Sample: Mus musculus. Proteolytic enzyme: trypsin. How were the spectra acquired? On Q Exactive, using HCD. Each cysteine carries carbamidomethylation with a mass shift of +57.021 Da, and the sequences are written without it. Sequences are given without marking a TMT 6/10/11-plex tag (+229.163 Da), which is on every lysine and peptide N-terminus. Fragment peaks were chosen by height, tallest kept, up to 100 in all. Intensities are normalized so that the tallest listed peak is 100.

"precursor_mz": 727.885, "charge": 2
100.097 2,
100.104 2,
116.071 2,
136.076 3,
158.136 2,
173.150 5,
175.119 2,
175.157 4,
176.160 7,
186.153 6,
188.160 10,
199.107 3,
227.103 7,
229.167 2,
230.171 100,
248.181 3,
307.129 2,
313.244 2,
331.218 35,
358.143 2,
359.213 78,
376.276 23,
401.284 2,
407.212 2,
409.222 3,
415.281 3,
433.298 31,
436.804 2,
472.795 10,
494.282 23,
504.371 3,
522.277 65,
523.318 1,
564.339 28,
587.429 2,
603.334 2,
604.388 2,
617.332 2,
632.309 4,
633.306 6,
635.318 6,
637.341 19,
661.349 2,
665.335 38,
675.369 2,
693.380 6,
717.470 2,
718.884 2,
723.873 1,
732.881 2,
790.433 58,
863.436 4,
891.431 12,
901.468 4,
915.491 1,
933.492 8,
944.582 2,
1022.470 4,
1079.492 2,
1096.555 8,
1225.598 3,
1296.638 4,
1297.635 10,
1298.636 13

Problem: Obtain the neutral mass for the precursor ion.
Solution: Take the m/z, subtract 1.00728, multiply what remains by 2, and you get 1453.755 Da.

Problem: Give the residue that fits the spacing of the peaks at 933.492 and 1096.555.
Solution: Spacing 163.063 -> tyrosine (Y), residue mass 163.063.

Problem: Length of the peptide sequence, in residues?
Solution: 8 amino acid residues.

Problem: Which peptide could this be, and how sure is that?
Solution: EYE[Methyl]PEMGK (90%)

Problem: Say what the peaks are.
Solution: {"376.276": "y1", "433.298": "y2", "564.339": "y3", "693.380": "y4", "790.433": "y5", "933.492": "y6", "1096.555": "y7", "359.213": "b1", "522.277": "b2", "665.335": "b3", "891.431": "b5", "1022.470": "b6", "1079.492": "b7", "675.369": "y4-H2O", "331.218": "a1", "494.282": "a2", "637.341": "a3", "863.436": "a5", "718.884": "p-H2O^2", "199.107": "internal PE-CO", "227.103": "internal PE", "307.129": "internal YE[Methyl]", "358.143": "internal PEM", "136.076": "imm. Y", "230.171": "tag ion"}

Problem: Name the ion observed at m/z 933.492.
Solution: What appears at m/z 933.492 is y6, namely the last 6 residues (EPEMGK), charge 1+.

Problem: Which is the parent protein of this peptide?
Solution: Sarcoplasmic/endoplasmic reticulum calcium ATPase 1 (Atp2a1, Q8R429), residues 121 to 128 (not unique: other genes encoding it, 2).